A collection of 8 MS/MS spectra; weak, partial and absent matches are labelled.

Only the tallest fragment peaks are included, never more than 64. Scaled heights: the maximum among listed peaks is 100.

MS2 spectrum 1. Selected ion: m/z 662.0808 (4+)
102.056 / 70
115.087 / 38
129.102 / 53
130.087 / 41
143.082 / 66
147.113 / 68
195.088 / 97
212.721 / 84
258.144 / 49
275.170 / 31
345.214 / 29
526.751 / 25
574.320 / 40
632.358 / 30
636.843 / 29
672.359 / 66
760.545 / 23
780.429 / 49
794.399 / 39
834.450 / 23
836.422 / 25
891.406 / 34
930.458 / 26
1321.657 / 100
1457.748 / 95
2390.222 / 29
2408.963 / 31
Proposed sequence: RQAAAYIRNEVANEENNQDALQK - 90%
Elemental formula: C109H177N37O40 | Precursor mass error: -0.5 ppm | Source protein: Large ribosomal subunit protein bL17 (rplQ, P20277) | Position in protein: 60-82 | Measured neutral mass: 2644.294 Da
Annotated peaks: 102.056 [imm E] | 129.102 [y1-H2O] | 130.087 [y1-NH3] | 147.113 [y1] | 258.144 [y2-NH3] | 275.170 [y2] | 574.320 [y5] | 636.843 [b11 2+] | 672.359 [b12 2+] | 930.458 [y8] | 1457.748 [b13]

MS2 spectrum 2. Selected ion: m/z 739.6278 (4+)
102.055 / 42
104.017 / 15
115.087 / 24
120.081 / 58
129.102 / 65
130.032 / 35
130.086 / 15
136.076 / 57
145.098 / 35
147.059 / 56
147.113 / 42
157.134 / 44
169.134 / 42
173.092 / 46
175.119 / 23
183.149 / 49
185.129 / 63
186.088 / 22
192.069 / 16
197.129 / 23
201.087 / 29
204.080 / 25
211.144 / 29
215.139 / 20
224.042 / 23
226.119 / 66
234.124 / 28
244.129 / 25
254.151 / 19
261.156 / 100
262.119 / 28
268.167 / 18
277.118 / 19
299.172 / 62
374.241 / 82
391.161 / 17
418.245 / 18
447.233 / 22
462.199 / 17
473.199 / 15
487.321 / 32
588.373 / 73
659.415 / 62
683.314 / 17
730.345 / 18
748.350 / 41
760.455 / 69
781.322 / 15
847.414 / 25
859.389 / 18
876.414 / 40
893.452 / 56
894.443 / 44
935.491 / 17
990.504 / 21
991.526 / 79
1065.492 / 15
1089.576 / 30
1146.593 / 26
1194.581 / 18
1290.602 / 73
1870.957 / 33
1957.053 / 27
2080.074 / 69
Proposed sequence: IANFETAEPLYYRAEPVGC[+71.0371]TATILNK - 90%
Source protein: Manganese-dependent inorganic pyrophosphatase (ppaC, P37487) | Position in protein: 100-125 | Measured neutral mass: 2954.482 Da
Annotated peaks: 102.055 [imm E] | 120.081 [imm F] | 129.102 [y1-H2O] | 130.086 [y1-NH3] | 136.076 [imm Y] | 145.098 [int TA-CO] | 147.113 [y1] | 157.134 [a2] | 169.134 [int PV-CO] | 173.092 [int TA] | 183.149 [int PL-CO] | 185.129 [b2] | 186.088 [int AN] | 197.129 [int PV] | 201.087 [int AE] | 211.144 [int PL] | 215.139 [int TI] | 234.124 [int NF-CO] | 244.129 [y2-NH3] | 254.151 [int PVG] | 261.156 [y2] | 262.119 [int NF] | 277.118 [int FE] | 299.172 [b3] | 374.241 [y3] | 391.161 [int NFE] | 462.199 [int ANFE] | 487.321 [y4] | 588.373 [y5] | 659.415 [y6] | 730.345 [b7-NH3] | 760.455 [y7] | 859.389 [b8-NH3] | 876.414 [b8] | 935.491 [y16 2+] | 991.526 [y9]

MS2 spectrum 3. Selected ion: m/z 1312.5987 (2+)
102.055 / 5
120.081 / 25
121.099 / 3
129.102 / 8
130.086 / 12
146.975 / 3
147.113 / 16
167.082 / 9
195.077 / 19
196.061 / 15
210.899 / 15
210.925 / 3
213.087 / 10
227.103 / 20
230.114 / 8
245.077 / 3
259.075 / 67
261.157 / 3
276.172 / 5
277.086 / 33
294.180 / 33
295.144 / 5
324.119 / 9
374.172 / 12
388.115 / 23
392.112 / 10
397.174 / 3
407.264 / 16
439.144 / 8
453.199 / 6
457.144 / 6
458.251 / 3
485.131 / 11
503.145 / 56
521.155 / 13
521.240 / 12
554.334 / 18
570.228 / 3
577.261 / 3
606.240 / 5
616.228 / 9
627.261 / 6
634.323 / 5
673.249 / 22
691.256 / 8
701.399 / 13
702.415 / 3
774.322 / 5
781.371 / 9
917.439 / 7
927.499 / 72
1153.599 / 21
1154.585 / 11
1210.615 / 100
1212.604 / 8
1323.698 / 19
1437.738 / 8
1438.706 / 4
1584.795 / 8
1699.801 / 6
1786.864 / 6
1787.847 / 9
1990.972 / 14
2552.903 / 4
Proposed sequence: EM(ox)EDLGFSDFNLGPEPEFFLFK - 99%
Elemental formula: C123H170N24O38S | Precursor mass error: -0.0 ppm | Source protein: Glutamine synthetase (glnA, P12425) | Position in protein: 118-139 | Measured neutral mass: 2623.183 Da
Annotated peaks: 102.055 [a1] | 120.081 [imm F] | 129.102 [y1-H2O] | 130.086 [y1-NH3] | 147.113 [y1] | 213.087 [b2-CH4SO] | 227.103 [int PE] | 245.077 [int ED] | 259.075 [b2-H2O] | 261.157 [int FL] | 276.172 [y2-H2O] | 277.086 [b2] | 294.180 [y2] | 295.144 [int FF] | 374.172 [int PEF] | 388.115 [b3-H2O] | 392.112 [int M(ox)ED] | 407.264 [y3] | 453.199 [int PEPE] | 503.145 [b4-H2O] | 521.155 [b4] | 521.240 [int PEFF] | 554.334 [y4] | 616.228 [b5-H2O] | 627.261 [b6-CH4SO] | 634.323 [int PEFFL] | 673.249 [b6-H2O] | 691.256 [b6] | 701.399 [y5] | 927.499 [y7] | 1153.599 [y9] | 1210.615 [y10] | 1323.698 [y11] | 1437.738 [y12] | 1584.795 [y13] | 1786.864 [y15] | 1990.972 [y17]

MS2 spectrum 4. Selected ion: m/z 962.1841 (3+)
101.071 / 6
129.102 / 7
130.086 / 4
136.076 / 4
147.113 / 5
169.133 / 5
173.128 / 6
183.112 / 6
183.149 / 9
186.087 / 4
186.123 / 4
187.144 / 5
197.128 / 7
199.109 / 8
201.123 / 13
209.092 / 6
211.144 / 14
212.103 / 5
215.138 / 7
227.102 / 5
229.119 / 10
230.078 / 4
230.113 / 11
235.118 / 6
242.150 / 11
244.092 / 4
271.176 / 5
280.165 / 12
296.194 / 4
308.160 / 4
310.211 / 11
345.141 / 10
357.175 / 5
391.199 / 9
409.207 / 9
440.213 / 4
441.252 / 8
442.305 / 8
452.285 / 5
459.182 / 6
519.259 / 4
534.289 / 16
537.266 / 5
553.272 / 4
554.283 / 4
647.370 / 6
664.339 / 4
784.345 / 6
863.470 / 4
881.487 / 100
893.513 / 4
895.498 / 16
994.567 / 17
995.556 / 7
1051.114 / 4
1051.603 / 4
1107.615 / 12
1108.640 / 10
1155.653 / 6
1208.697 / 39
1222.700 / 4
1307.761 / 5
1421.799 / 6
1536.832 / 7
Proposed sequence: EPVTQDNPLLQLDNVTLLPHIGSATAK - 90%
Elemental formula: C127H210N34O42 | Precursor mass error: -1.3 ppm | Source protein: Probable 2-ketogluconate reductase (yvcT, O32264) | Position in protein: 269-295 | Measured neutral mass: 2883.530 Da
Annotated peaks: 101.071 [imm Q] | 129.102 [y1-H2O] | 130.086 [y1-NH3] | 147.113 [y1] | 169.133 [int PV-CO] | 183.149 [int PL-CO] | 187.144 [int TL-CO] | 197.128 [int PV] | 199.109 [a2] | 201.123 [y2-NH3] | 209.092 [b2-H2O] | 211.144 [int PL] | 212.103 [int NP] | 215.138 [int TL] | 227.102 [b2] | 229.119 [int LD] | 230.078 [int DN] | 230.113 [int TQ] | 235.118 [int PH] | 242.150 [int LQ] | 244.092 [int QD] | 308.160 [b3-H2O] | 345.141 [int TQD] | 357.175 [int QLD] | 409.207 [b4-H2O] | 440.213 [int DNPL] | 452.285 [int PLLQ] | 459.182 [int TQDN] | 534.289 [y6] | 537.266 [b5-H2O] | 647.370 [y7] | 784.345 [b7] | 863.470 [y9-H2O] | 881.487 [y9] | 994.567 [y10] | 1051.114 [y20 2+] | 1208.697 [y12] | 1307.761 [y13] | 1421.799 [y14] | 1536.832 [y15]

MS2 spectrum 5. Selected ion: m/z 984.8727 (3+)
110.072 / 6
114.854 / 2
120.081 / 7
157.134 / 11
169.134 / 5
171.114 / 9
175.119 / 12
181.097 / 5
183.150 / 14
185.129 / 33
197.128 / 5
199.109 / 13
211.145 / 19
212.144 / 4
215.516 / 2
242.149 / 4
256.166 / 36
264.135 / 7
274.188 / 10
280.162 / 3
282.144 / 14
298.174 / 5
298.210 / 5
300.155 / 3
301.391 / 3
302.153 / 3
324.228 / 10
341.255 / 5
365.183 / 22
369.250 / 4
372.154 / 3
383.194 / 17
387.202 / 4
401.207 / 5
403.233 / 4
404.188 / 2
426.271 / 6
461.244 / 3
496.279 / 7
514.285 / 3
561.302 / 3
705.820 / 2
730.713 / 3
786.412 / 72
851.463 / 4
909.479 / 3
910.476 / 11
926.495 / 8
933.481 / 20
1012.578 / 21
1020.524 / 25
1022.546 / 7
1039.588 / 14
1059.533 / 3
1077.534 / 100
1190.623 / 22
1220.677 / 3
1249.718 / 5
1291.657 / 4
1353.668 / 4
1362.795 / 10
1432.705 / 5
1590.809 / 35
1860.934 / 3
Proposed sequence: LALQNESLGLPLLPTTTIGSFPQSAEVR - 99%
Elemental formula: C132H218N34O42 | Precursor mass error: -0.2 ppm | Source protein: 5-methyltetrahydropteroyltriglutamate--homocysteine methyltransferase (metE, P80877) | Position in protein: 418-445 | Measured neutral mass: 2951.596 Da
Annotated peaks: 120.081 [imm F] | 157.134 [a2] | 171.114 [int LG] | 175.119 [y1] | 181.097 [int PT-H2O] | 183.150 [int LP-CO] | 185.129 [b2] | 199.109 [int PT] | 211.145 [int LP] | 242.149 [int LQ] | 274.188 [y2] | 282.144 [int PTT-H2O] | 298.210 [b3] | 300.155 [int PTT] | 324.228 [int LPL] | 372.154 [int QNE] | 401.207 [int PTTT] | 403.233 [y3] | 426.271 [b4] | 514.285 [int PTTTI] | 561.302 [y5] | 786.412 [y7] | 851.463 [b8-H2O] | 909.479 [b9-NH3] | 926.495 [b9] | 933.481 [y8] | 1020.524 [y9] | 1022.546 [b10-NH3] | 1039.588 [b10] | 1059.533 [y10-H2O] | 1077.534 [y10] | 1190.623 [y11] | 1249.718 [b12] | 1291.657 [y12] | 1362.795 [b13] | 1590.809 [y15]

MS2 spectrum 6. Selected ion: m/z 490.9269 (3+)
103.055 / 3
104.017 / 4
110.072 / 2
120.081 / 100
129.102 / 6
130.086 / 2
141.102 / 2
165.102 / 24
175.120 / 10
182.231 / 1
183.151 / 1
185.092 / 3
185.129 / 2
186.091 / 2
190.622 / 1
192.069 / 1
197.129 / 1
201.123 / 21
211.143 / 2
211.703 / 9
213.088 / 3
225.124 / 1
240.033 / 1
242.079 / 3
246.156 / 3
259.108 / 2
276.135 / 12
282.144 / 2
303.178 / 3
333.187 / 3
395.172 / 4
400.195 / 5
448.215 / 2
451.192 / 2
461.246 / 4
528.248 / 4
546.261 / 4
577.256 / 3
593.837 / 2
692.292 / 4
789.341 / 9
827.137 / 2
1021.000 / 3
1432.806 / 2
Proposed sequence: LKMPLVPDEDGTR - 90%
Elemental formula: C63H107N17O21S | Precursor mass error: +2.8 ppm | Source protein: Uncharacterized protein YwjG (ywjG, P06629) | Position in protein: 133-145 | Measured neutral mass: 1469.759 Da
Annotated peaks: 175.120 [y1] | 333.187 [y3] | 395.172 [y7 2+] | 448.215 [y4] | 577.256 [y5] | 692.292 [y6] | 789.341 [y7]

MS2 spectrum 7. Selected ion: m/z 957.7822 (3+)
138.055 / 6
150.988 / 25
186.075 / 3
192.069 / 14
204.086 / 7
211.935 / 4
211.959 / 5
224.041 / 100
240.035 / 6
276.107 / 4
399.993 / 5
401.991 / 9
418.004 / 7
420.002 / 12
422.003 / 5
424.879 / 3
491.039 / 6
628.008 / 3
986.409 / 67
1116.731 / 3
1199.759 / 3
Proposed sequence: no confident match
Measured neutral mass: 2870.325 Da

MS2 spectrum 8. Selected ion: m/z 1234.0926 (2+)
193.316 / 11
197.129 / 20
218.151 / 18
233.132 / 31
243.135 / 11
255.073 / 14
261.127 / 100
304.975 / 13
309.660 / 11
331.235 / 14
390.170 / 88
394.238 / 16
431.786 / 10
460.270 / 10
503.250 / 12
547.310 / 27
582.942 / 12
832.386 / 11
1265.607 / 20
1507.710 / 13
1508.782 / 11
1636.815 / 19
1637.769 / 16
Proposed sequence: M(ox)LELDNVELEFEEEALSEIAK - 90%
Elemental formula: C107H171N23O41S | Precursor mass error: -0.7 ppm | Source protein: ATP-dependent Clp protease ATP-binding subunit ClpX (clpX, P50866) | Position in protein: 334-354 | Measured neutral mass: 2466.171 Da
Annotated peaks: 197.129 [b2-CH4SO] | 218.151 [y2] | 233.132 [a2] | 243.135 [int LE] | 261.127 [b2] | 331.235 [y3] | 390.170 [b3] | 503.250 [b4] | 547.310 [y5] | 1636.815 [y14]

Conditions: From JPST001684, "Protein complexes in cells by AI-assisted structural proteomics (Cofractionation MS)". Species sampled: Bacillus subtilis subsp. subtilis str. 168. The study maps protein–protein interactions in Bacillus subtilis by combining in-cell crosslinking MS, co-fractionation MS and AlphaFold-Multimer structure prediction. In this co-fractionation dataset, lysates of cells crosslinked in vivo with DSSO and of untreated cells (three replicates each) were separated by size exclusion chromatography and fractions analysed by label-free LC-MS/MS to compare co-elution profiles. The enzyme used for digestion was trypsin. Data acquired on Q Exactive.